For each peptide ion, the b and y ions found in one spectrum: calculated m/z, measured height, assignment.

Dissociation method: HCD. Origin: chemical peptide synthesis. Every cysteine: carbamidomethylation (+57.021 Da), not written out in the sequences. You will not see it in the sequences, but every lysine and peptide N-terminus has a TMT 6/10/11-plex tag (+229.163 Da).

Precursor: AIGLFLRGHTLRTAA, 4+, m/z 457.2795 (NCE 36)
161.092 1 y(2)
301.207 35 b(1)
385.219 3 y(7)^2
398.915 2 b(9)^3
413.730 1 y(8)^2
414.291 19 b(2)
414.907 3 y(11)^3
418.241 11 y(4)
432.598 1 b(10)^3
471.313 100 b(3)
491.781 7 y(9)^2
500.829 6 b(7)^2
522.326 2 b(12)^3
529.340 8 b(8)^2
531.325 18 y(5)
548.323 32 y(10)^2
556.009 3 b(13)^3
579.688 1 b(14)^3
584.397 26 b(4)
597.869 11 b(9)^2
621.857 62 y(11)^2
632.373 15 y(6)
648.393 1 b(10)^2
678.399 5 y(12)^2
706.910 10 y(13)^2
731.465 2 b(5)
763.452 1 y(14)^2
769.432 1 y(7)
826.453 4 y(8)

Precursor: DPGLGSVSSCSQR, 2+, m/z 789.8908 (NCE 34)
175.119 12 y(1)
303.178 2 y(2)
345.197 100 b(1)
390.210 2 y(3)
442.250 2 b(2)
499.271 6 b(3)
550.240 1 y(4)
612.355 9 b(4)
617.796 9 y(12)^2
637.272 3 y(5)
669.377 5 b(5)
724.304 6 y(6)
756.409 7 b(6)
823.373 4 y(7)
855.477 5 b(7)
910.405 3 y(8)
942.509 3 b(8)
967.426 10 y(9)
1029.541 2 b(9)
1080.510 3 y(10)
1137.532 3 y(11)
1189.572 2 b(10)
1234.584 58 y(12)
1404.663 2 b(12)

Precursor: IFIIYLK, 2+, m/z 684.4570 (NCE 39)
343.254 100 b(1)
376.276 59 y(1)
489.360 40 y(2)
490.323 76 b(2)
603.407 68 b(3)
652.423 65 y(3)
716.491 48 b(4)
765.507 46 y(4)
878.591 19 y(5)
879.554 28 b(5)
992.638 9 b(6)
1025.660 37 y(6)

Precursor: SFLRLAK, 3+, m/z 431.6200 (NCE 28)
224.160 5 y(2)^2
280.702 8 y(3)^2
317.202 5 b(1)
358.753 4 y(4)^2
367.232 89 b(4)^2
376.276 62 y(1)
423.774 10 b(5)^2
447.313 100 y(2)
459.292 18 b(6)^2
464.271 52 b(2)
488.829 9 y(6)^2
560.397 56 y(3)
577.355 22 b(3)

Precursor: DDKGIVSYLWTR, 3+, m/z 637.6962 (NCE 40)
175.119 100 y(1)
276.167 13 y(2)
345.197 40 b(1)
409.245 10 b(3)^2
437.755 32 b(4)^2
460.224 56 b(2)
462.246 14 y(3)
494.297 57 b(5)^2
543.832 43 b(6)^2
575.330 11 y(4)
587.348 90 b(7)^2
668.879 64 b(8)^2
725.421 35 b(9)^2
726.432 46 y(10)^2
738.393 9 y(5)
783.946 24 y(11)^2
818.461 4 b(10)^2
825.425 23 y(6)
868.985 17 b(11)^2
874.503 2 b(4)
924.494 21 y(7)
987.588 3 b(5)
1037.578 4 y(8)
1094.599 14 y(9)

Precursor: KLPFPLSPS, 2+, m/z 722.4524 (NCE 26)
203.103 25 y(2)
290.135 10 y(3)
472.820 18 b(4)^2
500.271 10 y(5)
521.347 4 b(5)^2
577.889 35 b(6)^2
587.428 4 b(1)
621.405 100 b(7)^2
669.931 1 b(8)^2
700.512 8 b(2)
744.393 3 y(7)
857.477 1 y(8)
944.633 12 b(4)
1154.770 5 b(6)
1241.802 10 b(7)

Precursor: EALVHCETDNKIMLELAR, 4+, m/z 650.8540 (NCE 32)
175.119 11 y(1)
390.234 44 b(5)^2
430.250 4 b(2)
470.250 22 b(6)^2
488.283 2 y(4)
534.771 16 b(7)^2
543.334 40 b(3)
585.295 4 b(8)^2
585.975 18 b(11)^3
601.367 4 y(5)
601.878 2 y(8)^2
607.985 2 y(13)^3
623.670 13 b(12)^3
642.402 100 b(4)
642.808 20 b(9)^2
653.671 56 y(14)^3
658.900 33 y(9)^2
667.350 9 b(13)^3
686.694 2 y(15)^3
705.044 4 b(14)^3
716.413 13 y(10)^2
732.407 11 y(6)
748.059 18 b(15)^3
766.937 33 y(11)^2
779.461 9 b(5)
785.753 4 b(16)^3
809.432 4 b(17)^3
831.458 51 y(12)^2
845.491 7 y(7)
911.474 80 y(13)^2
980.003 9 y(14)^2

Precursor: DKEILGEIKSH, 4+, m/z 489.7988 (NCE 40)
156.077 100 y(1)
243.109 34 y(2)
300.687 7 y(3)^2
345.197 10 b(1)
351.731 8 b(2)^2
357.229 5 y(4)^2
416.252 71 b(3)^2
450.261 2 y(6)^2
472.794 50 b(4)^2
506.803 1 y(7)^2
529.337 23 b(5)^2
557.847 34 b(6)^2
572.029 43 b(9)^3
600.367 16 y(3)
601.039 16 b(10)^3
622.369 47 b(7)^2
678.911 7 b(8)^2
713.451 2 y(4)
831.498 2 b(3)
899.515 4 y(6)
944.582 1 b(4)
1012.599 1 y(7)
1243.730 2 b(7)

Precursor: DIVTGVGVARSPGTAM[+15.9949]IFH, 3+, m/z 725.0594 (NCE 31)
156.077 100 y(1)
303.145 40 y(2)
345.197 8 b(1)
416.229 5 y(3)
458.281 4 b(2)
557.350 5 b(3)
563.265 1 y(4)
599.361 9 b(10)^2
642.877 8 b(11)^2
658.397 3 b(4)
715.419 8 b(5)
719.914 3 b(13)^2
770.438 11 b(14)^2
805.957 33 b(15)^2
814.487 5 b(6)
858.448 1 y(17)^2
871.509 5 b(7)
879.474 58 b(16)^2
889.424 2 y(8)
936.017 35 b(17)^2
970.577 2 b(8)
1009.551 38 b(18)^2

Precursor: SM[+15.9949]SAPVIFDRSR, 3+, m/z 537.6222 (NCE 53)
175.119 100 y(1)
209.630 71 y(3)^2
262.151 100 y(2)
317.202 84 b(1)
340.677 8 y(5)^2
397.219 13 y(6)^2
418.252 43 y(3)
446.754 8 y(7)^2
464.238 27 b(2)
495.280 38 y(8)^2
530.799 14 y(9)^2
551.270 43 b(3)
574.315 5 y(10)^2
622.307 24 b(4)
680.347 8 y(5)
793.432 5 y(6)
892.500 3 y(7)

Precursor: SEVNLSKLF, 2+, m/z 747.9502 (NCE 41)
166.086 1 y(1)
317.202 29 b(1)
446.245 87 b(2)
545.313 47 b(3)
608.869 41 b(7)^2
636.428 21 y(3)
659.356 100 b(4)
665.411 12 b(8)^2
723.460 39 y(4)
772.440 49 b(5)
836.544 17 y(5)
859.472 35 b(6)
950.587 21 y(6)
1049.656 12 y(7)
1178.698 7 y(8)